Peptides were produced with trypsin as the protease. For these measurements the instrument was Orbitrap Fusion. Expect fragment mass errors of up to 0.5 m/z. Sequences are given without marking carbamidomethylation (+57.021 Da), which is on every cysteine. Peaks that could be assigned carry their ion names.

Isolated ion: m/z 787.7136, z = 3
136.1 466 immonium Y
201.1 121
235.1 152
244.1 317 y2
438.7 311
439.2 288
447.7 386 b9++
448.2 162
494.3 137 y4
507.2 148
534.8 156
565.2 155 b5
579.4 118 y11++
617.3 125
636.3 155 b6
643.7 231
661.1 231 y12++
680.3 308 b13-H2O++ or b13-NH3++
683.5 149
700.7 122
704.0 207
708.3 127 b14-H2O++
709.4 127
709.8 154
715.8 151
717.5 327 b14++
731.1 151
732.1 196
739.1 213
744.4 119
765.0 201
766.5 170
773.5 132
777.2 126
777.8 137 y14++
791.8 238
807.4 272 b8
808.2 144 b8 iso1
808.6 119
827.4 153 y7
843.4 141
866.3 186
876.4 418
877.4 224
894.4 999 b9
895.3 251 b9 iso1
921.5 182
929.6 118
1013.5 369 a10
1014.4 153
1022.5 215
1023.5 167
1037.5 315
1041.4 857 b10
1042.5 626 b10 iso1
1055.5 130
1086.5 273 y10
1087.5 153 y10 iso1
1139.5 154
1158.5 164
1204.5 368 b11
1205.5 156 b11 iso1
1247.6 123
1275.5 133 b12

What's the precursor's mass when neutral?
Taking the proton mass 1.00728 off the m/z and then multiplying by 3 gives 2360.119 Da.

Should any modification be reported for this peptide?
Yes. The peptide carries the following: cyclisation to pyroglutamate on the N-terminus and oxidation on M17.

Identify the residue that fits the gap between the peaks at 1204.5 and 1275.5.
The gap amounts to 71.0; the matching residue is alanine (A) at residue mass 71.0.

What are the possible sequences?
1. (pyro)-QRPEAAGNSFYATGTSM(ox)VLHPK (99%)

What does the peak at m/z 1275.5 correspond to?
The peak at m/z 1275.5 is assigned to b12, which represents the first 12 residues (QRPEAAGNSFYA), charge 1+.